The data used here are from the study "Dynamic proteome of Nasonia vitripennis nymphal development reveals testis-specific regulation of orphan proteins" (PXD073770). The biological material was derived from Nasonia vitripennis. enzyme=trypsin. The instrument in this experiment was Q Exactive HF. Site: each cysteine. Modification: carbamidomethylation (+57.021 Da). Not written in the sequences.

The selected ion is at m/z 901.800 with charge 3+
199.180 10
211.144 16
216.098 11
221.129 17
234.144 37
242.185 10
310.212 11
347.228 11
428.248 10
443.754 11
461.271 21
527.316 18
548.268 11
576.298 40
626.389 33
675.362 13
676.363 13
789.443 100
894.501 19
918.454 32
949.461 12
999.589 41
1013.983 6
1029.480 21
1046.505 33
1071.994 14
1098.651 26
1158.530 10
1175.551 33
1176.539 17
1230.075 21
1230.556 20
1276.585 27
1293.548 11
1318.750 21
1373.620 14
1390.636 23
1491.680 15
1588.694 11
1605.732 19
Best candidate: LKADVVYPIVNTNTEQENVDNISK, 0.99
Elemental formula: C117H191N31O42
Theoretical neutral mass: 2702.3763 Da
Bond coverage: 19 of 23
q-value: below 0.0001
Measured neutral mass: 2702.378 Da
Peak annotations: {"internal PI": 211.144, "internal NT": 216.098, "y2": 234.144, "b2": 242.185, "internal PIV": 310.212, "y3": 347.228, "b4": 428.248, "b8^2": 443.754, "y4": 461.271, "b5": 527.316, "y5": 576.298, "b6": 626.389, "y6": 675.362, "b7": 789.443, "y8": 918.454, "y17-17^2": 949.461, "b9": 999.589, "y9-17": 1029.480, "y9": 1046.505, "b10": 1098.651, "y10-17": 1158.530, "y10": 1175.551, "y11": 1276.585, "y12-17": 1373.620, "y12": 1390.636, "y13": 1491.680, "y14-17": 1588.694, "y14": 1605.732}